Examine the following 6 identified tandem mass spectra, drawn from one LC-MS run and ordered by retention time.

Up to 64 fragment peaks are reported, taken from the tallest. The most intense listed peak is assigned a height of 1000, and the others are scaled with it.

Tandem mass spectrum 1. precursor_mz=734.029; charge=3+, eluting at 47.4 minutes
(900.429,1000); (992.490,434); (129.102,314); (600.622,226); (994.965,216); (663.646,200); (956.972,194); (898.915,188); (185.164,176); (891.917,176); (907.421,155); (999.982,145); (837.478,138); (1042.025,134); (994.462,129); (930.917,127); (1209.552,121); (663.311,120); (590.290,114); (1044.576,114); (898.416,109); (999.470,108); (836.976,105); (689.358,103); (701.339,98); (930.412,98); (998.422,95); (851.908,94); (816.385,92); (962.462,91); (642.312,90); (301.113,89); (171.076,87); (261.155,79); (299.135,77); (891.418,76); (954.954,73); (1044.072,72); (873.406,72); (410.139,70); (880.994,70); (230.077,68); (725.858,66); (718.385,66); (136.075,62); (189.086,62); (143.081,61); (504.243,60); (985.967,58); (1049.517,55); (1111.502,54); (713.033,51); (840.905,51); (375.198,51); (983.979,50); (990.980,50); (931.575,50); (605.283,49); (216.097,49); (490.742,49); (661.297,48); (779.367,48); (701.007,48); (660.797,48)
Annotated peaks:
y3 261.155
y7 590.290
y8 718.385
y10²⁺ 490.742
y13 1209.552
y13²⁺ 605.283
y15²⁺ 725.858
y18²⁺ 930.412
y19²⁺ 994.462
y19³⁺ 663.311
y20³⁺ 701.007
b16²⁺ 891.418
y1-H2O 129.102
y9-NH3 816.385
y10-H2O 962.462
y14-NH3²⁺ 660.797
y18-CH4SO²⁺ 898.416
y19-NH3²⁺ 985.967
a2 185.164
y14-NH3²⁺ iso1 661.297
y19³⁺ iso1 663.646
y20³⁺ iso1 701.339
y18-CH4SO²⁺ iso1 898.915
y18²⁺ iso1 930.917
y19²⁺ iso1 994.965
Likeliest peptide: VIKDFM(ox)IQGGDFDKGNGTGGK
Certainty: 0.90
Competing matches: -
Matched intensity: 37%

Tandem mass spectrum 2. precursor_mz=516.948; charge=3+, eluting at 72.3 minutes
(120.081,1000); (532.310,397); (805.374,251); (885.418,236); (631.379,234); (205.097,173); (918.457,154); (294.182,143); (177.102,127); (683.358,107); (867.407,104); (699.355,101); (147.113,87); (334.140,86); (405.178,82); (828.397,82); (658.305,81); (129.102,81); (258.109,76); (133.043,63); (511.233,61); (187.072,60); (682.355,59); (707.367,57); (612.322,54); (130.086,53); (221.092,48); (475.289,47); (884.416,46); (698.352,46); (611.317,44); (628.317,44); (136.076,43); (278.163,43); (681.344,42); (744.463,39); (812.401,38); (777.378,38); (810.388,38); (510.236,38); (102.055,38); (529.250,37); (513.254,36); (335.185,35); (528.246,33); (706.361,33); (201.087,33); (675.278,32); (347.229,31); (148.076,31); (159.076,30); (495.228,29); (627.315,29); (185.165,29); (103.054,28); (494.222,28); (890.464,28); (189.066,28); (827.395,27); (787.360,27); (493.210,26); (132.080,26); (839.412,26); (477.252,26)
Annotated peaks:
y1 147.113
y3 347.229
y5 475.289
y6 532.310
y7 631.379
y8 744.463
b6 658.305
b7 805.374
b8 918.457
y1-H2O 129.102
y1-NH3 130.086
b7-H2O 787.360
a7 777.378
a8 890.464
int(AS) 159.076
int(GF-CO) 177.102
int(GF) 205.097
Imm-E 102.055
Imm-F 120.081
Likeliest peptide: KEDIDGFLVGGASLK
Certainty: 0.99
Competing matches: -
Matched intensity: 55%

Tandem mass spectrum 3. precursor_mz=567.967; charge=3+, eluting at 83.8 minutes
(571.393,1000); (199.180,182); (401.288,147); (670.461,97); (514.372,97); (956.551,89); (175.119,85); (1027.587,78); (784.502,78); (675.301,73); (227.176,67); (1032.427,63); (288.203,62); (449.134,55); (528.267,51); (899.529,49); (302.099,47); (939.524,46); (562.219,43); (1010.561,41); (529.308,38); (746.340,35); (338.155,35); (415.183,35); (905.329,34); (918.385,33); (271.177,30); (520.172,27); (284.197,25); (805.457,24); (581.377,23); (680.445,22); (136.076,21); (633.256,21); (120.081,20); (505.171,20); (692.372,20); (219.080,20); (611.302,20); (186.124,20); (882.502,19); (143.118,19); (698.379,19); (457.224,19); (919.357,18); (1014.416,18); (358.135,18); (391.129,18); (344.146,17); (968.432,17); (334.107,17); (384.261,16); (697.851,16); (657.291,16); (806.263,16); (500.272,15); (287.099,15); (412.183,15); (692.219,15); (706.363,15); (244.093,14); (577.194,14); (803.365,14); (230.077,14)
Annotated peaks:
y1 175.119
y2 288.203
y3 401.288
y4 514.372
y5 571.393
y6 670.461
y7 784.502
y8 899.529
y9 956.551
y10 1027.587
b2 227.176
b4 457.224
b5 528.267
b6 675.301
b7 746.340
b8 803.365
b9 918.385
b10 1032.427
y2-NH3 271.177
y3-NH3 384.261
y8-NH3 882.502
y9-NH3 939.524
y10-NH3 1010.561
b6-CH4SO 611.302
b6-H2O 657.291
b10-CH4SO 968.432
b10-H2O 1014.416
a2 199.180
a5 500.272
int(AM(ox)) 219.080
int(DN) 230.077
int(AGD) 244.093
int(GLL) 284.197
int(GDN) 287.099
int(DDA) 302.099
int(DAM(ox)) 334.107
int(LDD) 344.146
int(AGDN) 358.135
int(M(ox)AGD) 391.129
int(LDDA) 415.183
int(DDAM(ox)) 449.134
Likeliest peptide: ILDDAM(ox)AGDNVGLLLR
Certainty: 0.99
Competing matches: -
Matched intensity: 85%

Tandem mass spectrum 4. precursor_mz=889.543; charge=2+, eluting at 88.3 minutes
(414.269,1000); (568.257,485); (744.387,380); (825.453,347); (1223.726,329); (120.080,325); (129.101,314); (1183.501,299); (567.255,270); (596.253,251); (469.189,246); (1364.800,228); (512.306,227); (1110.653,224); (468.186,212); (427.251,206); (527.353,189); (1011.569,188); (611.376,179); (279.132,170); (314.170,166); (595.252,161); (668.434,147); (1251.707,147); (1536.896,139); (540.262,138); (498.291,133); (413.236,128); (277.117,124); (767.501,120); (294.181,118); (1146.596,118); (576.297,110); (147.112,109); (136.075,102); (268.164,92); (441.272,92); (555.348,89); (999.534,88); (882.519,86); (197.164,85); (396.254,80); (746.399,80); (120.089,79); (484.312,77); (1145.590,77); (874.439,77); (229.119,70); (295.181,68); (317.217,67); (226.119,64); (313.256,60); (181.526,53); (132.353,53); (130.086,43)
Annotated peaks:
y1 147.112
y3 317.217
y4 414.269
y5 527.353
y9 1011.569
y10 1110.653
y11 1223.726
y14 1536.896
b5 555.348
b6 668.434
b7 767.501
b12 1364.800
y1-H2O 129.101
y1-NH3 130.086
a3 313.256
int(IPG) 268.164
int(VDV) 314.170
int(IVDV) 427.251
int(VLVE) 441.272
Likeliest peptide: KIVDVLVEQNIIPGIK
Certainty: 0.99
Competing matches: -
Matched intensity: 40%

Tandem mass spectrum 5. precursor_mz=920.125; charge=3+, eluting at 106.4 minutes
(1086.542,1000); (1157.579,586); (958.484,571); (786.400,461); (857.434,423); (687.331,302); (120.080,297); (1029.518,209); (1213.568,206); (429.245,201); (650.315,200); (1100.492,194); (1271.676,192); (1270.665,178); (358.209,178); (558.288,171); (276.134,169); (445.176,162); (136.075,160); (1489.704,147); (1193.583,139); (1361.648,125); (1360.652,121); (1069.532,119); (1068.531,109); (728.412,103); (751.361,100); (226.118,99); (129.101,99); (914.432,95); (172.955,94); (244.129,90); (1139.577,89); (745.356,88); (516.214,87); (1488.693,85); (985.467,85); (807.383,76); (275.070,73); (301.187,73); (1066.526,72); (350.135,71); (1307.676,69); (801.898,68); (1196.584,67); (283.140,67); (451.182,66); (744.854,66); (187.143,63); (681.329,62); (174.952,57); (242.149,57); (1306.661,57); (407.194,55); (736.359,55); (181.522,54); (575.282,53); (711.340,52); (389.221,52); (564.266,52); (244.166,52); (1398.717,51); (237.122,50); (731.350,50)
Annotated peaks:
y2 244.166
y3 301.187
y4 358.209
y5 429.245
y6 558.288
y7 687.331
y8 786.400
y9 857.434
y10 958.484
y11 1029.518
y12 1086.542
y13 1157.579
y14 1270.665
y15 1398.717
b2 244.129
b3 407.194
b6 650.315
b7 751.361
b8 914.432
b9 985.467
b10 1100.492
b11 1213.568
b12 1360.652
b13 1488.693
b13²⁺ 744.854
y1-H2O 129.101
y12-H2O 1068.531
y13-H2O 1139.577
b2-H2O 226.118
int(QL) 242.149
int(FQ) 276.134
int(AGGP) 283.140
int(YAD) 350.135
int(LFQ) 389.221
int(TYAD) 451.182
Imm-F 120.080
Imm-Y 136.075
b13²⁺ iso1 745.356
y12-H2O iso1 1069.532
y14 iso1 1271.676
b12 iso1 1361.648
b13 iso1 1489.704
Likeliest peptide: DKYSGVTYADLFQLAGATAVEEAGGPK
Certainty: 0.99
Competing matches: -
Matched intensity: 83%

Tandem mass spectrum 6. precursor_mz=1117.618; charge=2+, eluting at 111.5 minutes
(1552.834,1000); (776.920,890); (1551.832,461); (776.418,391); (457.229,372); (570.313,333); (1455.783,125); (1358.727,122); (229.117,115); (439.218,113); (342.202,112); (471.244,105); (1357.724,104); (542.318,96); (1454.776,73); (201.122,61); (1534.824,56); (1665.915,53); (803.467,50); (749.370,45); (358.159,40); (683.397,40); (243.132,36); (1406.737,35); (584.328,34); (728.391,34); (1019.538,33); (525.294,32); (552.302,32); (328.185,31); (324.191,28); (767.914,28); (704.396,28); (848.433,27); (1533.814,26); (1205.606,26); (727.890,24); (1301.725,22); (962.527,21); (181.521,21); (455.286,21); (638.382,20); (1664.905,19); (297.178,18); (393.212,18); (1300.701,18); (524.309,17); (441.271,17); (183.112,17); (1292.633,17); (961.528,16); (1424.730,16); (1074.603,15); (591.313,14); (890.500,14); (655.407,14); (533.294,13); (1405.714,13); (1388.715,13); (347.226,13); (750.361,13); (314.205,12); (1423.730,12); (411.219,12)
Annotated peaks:
y3 347.226
y5 533.294
y7 749.370
y8 848.433
y9 961.528
y10 1074.603
y12 1300.701
y13 1357.724
y14 1454.776
y14²⁺ 727.890
y15 1551.832
y15²⁺ 776.418
y16 1664.905
b2 229.117
b3 342.202
b4 457.229
b5 570.313
b6 683.397
y15-H2O 1533.814
b3-H2O 324.191
b4-H2O 439.218
b5-H2O 552.302
a2 201.122
a3 314.205
a5 542.318
a6 655.407
int(EL) 243.132
int(VID) 328.185
int(VIDI) 441.271
int(IDII) 455.286
int(PPGPEL) 591.313
y14²⁺ iso1 728.391
y13 iso1 1358.727
y14 iso1 1455.783
Likeliest peptide: EVIDIIPPGPELLVSEGESIK
Certainty: 0.99
Competing matches: -
Matched intensity: 53%

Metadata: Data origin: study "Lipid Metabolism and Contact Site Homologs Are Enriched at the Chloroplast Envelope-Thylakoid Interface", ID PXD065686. The sample was obtained from Lathyrus oleraceus. Sample details: material: chloroplast membrane fraction; extract: sucrose gradient membrane fraction, in-gel tryptic digest. The protease here was trypsin. Run on Orbitrap Eclipse.